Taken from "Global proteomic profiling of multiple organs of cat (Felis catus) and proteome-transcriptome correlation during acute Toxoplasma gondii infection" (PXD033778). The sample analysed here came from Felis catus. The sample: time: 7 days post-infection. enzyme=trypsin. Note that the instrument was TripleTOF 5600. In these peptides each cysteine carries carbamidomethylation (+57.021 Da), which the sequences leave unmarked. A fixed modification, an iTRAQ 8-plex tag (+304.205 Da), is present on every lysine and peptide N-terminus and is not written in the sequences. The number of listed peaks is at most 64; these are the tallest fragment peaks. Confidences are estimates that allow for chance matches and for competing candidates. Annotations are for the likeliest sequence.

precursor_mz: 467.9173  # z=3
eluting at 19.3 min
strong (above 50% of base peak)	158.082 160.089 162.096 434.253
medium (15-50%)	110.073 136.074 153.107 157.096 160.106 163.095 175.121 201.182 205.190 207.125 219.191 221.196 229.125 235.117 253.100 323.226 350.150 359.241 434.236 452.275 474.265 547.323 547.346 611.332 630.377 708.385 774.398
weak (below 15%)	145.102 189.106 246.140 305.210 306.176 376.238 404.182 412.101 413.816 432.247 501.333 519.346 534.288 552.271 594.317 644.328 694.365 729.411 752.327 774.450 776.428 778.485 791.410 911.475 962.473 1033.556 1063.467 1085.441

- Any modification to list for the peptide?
  Yes. To be listed: oxidation on M3.

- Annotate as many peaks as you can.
  b(1) (434.253), y(1) (175.121), y(6) (708.385), b(2) (547.346), y(5) (611.332), y(3) (359.241), immonium H (110.073), PHD internal (350.150), y(4) (474.265), y(4)-NH3^2+ (229.125), b(3)-CH4SO (630.377), a(2) (519.346), b(3) (694.365)

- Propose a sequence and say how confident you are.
    ELM(+15.99)PHDLAR | very high, 99%

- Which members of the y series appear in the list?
  y1, y3, y4, y5 and y6.

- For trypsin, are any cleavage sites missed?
  No site was missed.